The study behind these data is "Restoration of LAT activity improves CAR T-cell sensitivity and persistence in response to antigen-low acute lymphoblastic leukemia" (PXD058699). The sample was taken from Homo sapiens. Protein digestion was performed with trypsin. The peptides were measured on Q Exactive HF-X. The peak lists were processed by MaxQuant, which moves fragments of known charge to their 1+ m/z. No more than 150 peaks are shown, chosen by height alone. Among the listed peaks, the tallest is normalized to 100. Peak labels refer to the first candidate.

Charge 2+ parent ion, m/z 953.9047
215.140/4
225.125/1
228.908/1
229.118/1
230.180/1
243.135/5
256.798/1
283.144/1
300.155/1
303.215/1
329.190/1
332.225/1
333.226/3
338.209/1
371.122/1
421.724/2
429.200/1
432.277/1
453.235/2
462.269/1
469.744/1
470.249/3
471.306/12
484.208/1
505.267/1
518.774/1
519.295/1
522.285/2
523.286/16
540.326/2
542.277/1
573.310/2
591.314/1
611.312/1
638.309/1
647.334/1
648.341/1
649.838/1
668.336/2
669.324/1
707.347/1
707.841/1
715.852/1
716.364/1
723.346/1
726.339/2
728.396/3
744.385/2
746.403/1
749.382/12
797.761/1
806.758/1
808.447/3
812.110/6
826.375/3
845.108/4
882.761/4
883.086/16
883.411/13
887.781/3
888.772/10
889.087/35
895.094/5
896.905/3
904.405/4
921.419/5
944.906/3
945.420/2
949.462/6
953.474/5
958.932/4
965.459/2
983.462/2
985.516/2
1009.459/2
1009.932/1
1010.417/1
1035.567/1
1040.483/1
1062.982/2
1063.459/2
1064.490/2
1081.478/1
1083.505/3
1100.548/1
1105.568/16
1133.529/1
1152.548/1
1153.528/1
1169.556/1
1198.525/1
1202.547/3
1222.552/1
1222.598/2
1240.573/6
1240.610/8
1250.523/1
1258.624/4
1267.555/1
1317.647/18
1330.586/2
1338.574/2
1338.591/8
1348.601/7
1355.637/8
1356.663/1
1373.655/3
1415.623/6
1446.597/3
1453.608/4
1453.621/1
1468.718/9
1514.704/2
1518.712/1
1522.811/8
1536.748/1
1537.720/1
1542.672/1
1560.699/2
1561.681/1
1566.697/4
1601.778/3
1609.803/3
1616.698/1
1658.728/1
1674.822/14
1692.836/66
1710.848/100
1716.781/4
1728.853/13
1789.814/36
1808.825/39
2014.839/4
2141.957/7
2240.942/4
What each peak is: y2 at 303.215, y4 at 471.306, y5 at 638.309, y7 at 826.375, y9 at 1083.505, y10 at 1198.525, b2 at 243.135, b5 at 542.277, b9 at 1081.478, y5-H3PO4 at 540.326, y7-H3PO4 at 728.396, y9-H3PO4 at 985.516, y10-H3PO4 at 1100.548, y11-H3PO4 at 1267.555, y12-H3PO4 at 1338.591, y13-H3PO4 at 1453.608, y14-H3PO4 at 1566.697, b2-H2O at 225.125, b3-H2O at 338.209, b4-H2O at 453.235, b6-H3PO4 at 611.312, b7-H3PO4 at 726.339, b9-H3PO4 at 983.462, b9-H2O at 1063.459, b10-H3PO4 at 1040.483, b12-H3PO4 at 1338.574, a2 at 215.140, precursor-H2O²⁺ at 944.906, precursor-NH3²⁺ at 945.420
Proposed sequence: EIIDAS[Phospho]DKEGMS[Phospho]PAKR
Chance of being right: 0.90
Modified residues: phosphorylation on S6 and phosphorylation on S12; Calculated monoisotopic mass: 1905.7945 Da; Precursor mass error: +0.2 ppm; Bond coverage: 8 of 15; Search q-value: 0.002; Protein: Serine/threonine-protein kinase PRP4 homolog (PRP4K, Q13523); Residues: 82-97; Protein's organism: Homo sapiens